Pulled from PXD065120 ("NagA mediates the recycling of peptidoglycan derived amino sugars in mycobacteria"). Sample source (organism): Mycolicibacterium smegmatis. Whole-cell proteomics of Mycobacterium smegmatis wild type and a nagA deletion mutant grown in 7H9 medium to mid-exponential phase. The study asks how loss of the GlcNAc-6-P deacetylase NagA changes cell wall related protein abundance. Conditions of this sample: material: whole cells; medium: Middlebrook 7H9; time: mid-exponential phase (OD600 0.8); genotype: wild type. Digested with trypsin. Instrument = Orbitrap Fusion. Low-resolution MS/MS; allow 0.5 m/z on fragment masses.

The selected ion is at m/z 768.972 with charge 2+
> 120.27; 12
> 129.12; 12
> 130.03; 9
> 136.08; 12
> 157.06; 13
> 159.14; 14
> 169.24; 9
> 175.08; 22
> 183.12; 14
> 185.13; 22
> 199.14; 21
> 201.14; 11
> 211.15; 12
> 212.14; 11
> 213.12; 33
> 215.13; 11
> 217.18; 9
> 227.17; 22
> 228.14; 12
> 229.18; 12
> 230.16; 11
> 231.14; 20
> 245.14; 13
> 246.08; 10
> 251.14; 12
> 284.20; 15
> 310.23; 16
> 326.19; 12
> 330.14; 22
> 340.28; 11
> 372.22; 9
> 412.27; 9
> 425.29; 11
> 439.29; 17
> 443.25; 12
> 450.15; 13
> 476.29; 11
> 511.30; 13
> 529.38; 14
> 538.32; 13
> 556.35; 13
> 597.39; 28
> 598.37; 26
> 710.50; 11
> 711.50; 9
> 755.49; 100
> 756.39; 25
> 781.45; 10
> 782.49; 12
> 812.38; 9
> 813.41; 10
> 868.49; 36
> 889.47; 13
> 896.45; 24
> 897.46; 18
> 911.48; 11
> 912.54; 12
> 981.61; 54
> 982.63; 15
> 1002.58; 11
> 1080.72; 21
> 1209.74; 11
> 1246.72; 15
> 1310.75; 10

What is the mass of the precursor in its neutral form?
The neutral mass is 1535.929 Da, from (m/z − 1.00728) × 2.

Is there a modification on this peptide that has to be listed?
No, none.

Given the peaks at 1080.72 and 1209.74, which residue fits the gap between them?
The match is glutamate (E): gap 129.02, residue mass 129.04.

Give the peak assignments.
175.08 (y1), 529.38 (y5), 755.49 (y7), 868.49 (y8), 981.61 (y9), 1080.72 (y10), 1209.74 (y11), 1310.75 (y12), 227.17 (b2), 556.35 (b5), 782.49 (b7), 157.06 (y1-H2O), 511.30 (y5-H2O), 310.23 (b3-H2O), 439.29 (b4-H2O), 538.32 (b5-H2O), 199.14 (a2), 756.39 (y7 M+1), 982.63 (y9 M+1)

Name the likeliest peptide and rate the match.
LLTEVLIPELVAAR
Posterior probability: 99%

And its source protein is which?
Glutamine--fructose-6-phosphate aminotransferase [isomerizing] (MSMEI_5185, I7GF67), residues 309 to 322.